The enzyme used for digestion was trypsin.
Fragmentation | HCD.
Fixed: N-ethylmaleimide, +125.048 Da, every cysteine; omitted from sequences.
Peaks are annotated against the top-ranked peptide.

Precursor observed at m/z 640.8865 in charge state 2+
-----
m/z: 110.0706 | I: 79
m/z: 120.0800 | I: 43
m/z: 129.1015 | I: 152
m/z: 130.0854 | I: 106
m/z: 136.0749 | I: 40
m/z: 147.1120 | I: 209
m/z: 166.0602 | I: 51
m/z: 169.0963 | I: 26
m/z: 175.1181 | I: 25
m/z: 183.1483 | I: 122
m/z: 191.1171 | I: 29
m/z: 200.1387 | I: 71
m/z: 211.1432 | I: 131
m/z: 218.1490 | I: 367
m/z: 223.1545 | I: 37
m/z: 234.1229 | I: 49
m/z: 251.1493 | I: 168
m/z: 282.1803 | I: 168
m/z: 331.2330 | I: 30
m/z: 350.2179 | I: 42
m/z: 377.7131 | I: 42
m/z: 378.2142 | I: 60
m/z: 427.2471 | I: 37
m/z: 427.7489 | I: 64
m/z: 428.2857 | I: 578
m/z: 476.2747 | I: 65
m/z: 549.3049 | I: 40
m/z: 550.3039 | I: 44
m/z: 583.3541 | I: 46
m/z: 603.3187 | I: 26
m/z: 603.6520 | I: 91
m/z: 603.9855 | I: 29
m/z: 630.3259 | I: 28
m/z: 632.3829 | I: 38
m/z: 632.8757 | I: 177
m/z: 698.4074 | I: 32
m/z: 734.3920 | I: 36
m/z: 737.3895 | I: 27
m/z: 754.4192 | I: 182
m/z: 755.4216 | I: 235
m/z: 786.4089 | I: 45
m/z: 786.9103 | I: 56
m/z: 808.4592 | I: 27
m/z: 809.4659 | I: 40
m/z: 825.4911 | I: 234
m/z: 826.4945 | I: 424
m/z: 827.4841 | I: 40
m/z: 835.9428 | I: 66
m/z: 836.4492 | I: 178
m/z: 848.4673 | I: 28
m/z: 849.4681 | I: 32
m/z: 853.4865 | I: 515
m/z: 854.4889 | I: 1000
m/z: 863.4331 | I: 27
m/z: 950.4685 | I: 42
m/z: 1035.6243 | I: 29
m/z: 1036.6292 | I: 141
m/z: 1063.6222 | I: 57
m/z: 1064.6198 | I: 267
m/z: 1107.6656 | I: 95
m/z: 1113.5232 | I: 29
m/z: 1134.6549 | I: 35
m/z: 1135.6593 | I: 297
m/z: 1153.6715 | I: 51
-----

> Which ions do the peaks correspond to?
147.1120 is y_1 +K; 218.1490 is y_2 +A; 331.2330 is y_3 +L; 428.2857 is y_4 +P; 583.3541 is b_5; 754.4192 is b_7 +NG; 377.7131 is b_7 2+; 853.4865 is b_8 +V; 427.2471 is b_8 2+; 1063.6222 is b_10 +PL; 1134.6549 is b_11 +A; 129.1015 is y_1-H2O; 130.0854 is y_1-NH3; 200.1387 is y_2-H2O; 737.3895 is b_7-NH3; 825.4911 is a_8; 1035.6243 is a_10; 282.1803 is int. PLA

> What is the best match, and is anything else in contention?
RLALENGVPLAK
Match probability: 99%

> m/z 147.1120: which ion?
m/z 147.1120 represents y_1, namely the last residue (K), charge 1+.

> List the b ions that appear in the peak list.
b5, b7, b8, b10 and b11.

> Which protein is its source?
Acetyltransferase component of pyruvate dehydrogenase complex (RHTO0S_08e01816g, A0A061B0V2, Rhodotorula toruloides), residues 280 to 291; number of other genes with the same peptide: 3.